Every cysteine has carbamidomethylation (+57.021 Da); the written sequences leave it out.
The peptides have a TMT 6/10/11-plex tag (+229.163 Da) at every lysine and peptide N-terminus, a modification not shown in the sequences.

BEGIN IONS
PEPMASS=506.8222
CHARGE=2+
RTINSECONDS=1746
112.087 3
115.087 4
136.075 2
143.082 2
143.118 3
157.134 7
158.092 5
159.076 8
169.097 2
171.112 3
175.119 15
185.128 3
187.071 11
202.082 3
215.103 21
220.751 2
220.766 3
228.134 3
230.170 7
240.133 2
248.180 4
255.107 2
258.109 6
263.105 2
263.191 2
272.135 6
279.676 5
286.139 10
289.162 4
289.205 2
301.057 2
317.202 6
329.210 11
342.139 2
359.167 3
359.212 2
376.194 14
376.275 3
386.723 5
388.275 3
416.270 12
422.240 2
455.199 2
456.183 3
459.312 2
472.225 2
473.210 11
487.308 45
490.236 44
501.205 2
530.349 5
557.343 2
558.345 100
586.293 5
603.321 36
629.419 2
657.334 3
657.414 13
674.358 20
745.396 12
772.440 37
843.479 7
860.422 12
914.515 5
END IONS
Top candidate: EIVLGPR (80%); or another sequence or form (20%)
Precursor neutral mass: 1011.630 Da
Fragment matches: 175.119 = y1; 359.212 = b1; 158.092 = y1-NH3; 112.087 = immonium R-NH3; 230.170 = intact tag
Probably mixed in: SVAAVDAALNSNR (3+), giving 289.162 = y2; 376.194 = y3; 416.270 = b2; 487.308 = b3; 490.236 = y4; 558.345 = b4; 603.321 = y5; 657.414 = b5; 674.358 = y6; 745.396 = y7; 772.440 = b6; 843.479 = b7; 860.422 = y8; 914.515 = b8

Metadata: Source species: Oceanidesulfovibrio marinus. Sample conditions: run type: fraction series; strain: CS1; material: cells. Protease used: trypsin. The instrument was Q Exactive Plus, and the fragmentation method was HCD.